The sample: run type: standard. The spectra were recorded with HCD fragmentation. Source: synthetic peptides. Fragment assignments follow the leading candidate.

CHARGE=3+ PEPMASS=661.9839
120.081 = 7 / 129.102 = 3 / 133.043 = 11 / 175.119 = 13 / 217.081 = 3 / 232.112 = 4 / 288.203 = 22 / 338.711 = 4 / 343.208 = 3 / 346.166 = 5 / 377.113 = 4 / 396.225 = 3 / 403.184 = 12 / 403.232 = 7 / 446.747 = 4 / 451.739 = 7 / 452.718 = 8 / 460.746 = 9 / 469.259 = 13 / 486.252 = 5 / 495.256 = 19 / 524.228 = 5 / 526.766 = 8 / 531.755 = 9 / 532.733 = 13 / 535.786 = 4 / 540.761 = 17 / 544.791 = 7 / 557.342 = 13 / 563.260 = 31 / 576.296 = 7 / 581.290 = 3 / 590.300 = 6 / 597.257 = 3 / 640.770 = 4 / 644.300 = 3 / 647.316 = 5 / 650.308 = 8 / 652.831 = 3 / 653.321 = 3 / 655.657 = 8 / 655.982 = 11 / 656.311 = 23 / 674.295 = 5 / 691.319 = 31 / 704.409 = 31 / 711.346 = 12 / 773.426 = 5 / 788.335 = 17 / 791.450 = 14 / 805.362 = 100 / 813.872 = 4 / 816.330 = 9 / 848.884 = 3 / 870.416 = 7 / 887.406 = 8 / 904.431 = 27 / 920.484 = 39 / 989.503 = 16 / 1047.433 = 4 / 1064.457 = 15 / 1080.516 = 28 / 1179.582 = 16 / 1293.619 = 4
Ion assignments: immonium F = 120.081, immonium C(cam) = 133.043, y_1 = 175.119, internal-SE = 217.081, y_2 = 288.203, b_3 = 343.208, y_5²⁺ = 346.166, internal-SEC[Carbamidomethyl] = 377.113, b_7²⁺ = 396.225, y_6²⁺ = 403.184, y_3 = 403.232, b_8-H2O²⁺ = 451.739, y_7²⁺ = 452.718, b_8²⁺ = 460.746, b_9-H2O²⁺ = 531.755, y_8²⁺ = 532.733, b_9²⁺ = 540.761, b_5 = 557.342, y_4 = 563.260, b_10-H2O²⁺ = 581.290, b_10²⁺ = 590.300, y_9²⁺ = 597.257, y_10²⁺ = 640.770, b_11²⁺ = 647.316, parent-H2O³⁺ = 655.982, parent-NH3³⁺ = 656.311, y_5-NH3 = 674.295, y_5 = 691.319, b_6 = 704.409, b_12²⁺ = 711.346, b_7-H2O = 773.426, y_6-NH3 = 788.335, b_7 = 791.450, y_6 = 805.362, b_14²⁺ = 848.884, y_7-NH3 = 887.406, y_7 = 904.431, b_8 = 920.484, y_8-NH3 = 1047.433, y_8 = 1064.457, b_9 = 1080.516, b_10 = 1179.582, b_11 = 1293.619
Possible identities:
* SVRTLFSEC[Carbamidomethyl]VNQC[Carbamidomethyl]DIR [near certain]
Theoretical neutral mass: 1982.9302 Da; Backbone bonds with an ion: 12 of 15; Measured neutral mass: 1982.930 Da; Order taken from the database: S1-R3, T4-L5